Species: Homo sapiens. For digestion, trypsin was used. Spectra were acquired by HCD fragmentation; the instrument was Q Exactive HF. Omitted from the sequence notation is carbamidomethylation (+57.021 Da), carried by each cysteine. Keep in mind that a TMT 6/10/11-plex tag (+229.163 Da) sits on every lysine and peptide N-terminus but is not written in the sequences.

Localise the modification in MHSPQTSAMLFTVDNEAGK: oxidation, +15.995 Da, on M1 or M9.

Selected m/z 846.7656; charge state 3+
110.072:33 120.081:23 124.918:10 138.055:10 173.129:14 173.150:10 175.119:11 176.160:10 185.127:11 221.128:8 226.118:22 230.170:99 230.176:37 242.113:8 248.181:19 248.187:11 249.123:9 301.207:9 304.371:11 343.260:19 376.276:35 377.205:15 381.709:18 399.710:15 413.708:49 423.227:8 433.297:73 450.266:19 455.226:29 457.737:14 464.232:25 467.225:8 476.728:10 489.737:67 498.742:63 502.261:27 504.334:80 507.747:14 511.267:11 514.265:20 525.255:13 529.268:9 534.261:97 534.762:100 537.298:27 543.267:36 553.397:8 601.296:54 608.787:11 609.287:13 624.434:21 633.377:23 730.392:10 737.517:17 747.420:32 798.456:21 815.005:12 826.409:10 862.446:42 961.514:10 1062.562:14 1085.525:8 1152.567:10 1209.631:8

M1 accounts for b5++ at 413.708, b8++ at 543.267 and b3+ at 601.296, which M9 cannot do. Position of the modification: M1. Written out: M[+15.9949]HSPQTSAMLFTVDNEAGK.

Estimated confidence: 99%
Matched peaks:
* 110.072 = imm. H
* 120.081 = imm. F
* 221.128 = internal FT-CO
* 226.118 = internal PQ
* 230.170 = intact tag
* 249.123 = internal FT
* 376.276 = y1+
* 377.205 = b1+
* 413.708 = b5++
* 433.297 = y2+
* 450.266 = b2-CH4SO+
* 455.226 = b6-H2O++
* 464.232 = b6++
* 498.742 = b7-H2O++
* 504.334 = y3+
* 507.747 = b7++
* 514.265 = b2+
* 534.261 = b8-H2O++
* 534.762 = b8-H2O++ isotope
* 537.298 = b3-CH4SO+
* 543.267 = b8++
* 601.296 = b3+
* 608.787 = b9++
* 609.287 = b9++ isotope
* 633.377 = y4+
* 730.392 = y5-NH3+
* 747.420 = y5+
* 826.409 = b5+
* 862.446 = y6+
* 961.514 = y7+
* 1062.562 = y8+
* 1085.525 = b8+
* 1152.567 = b9-CH4SO+
* 1209.631 = y9+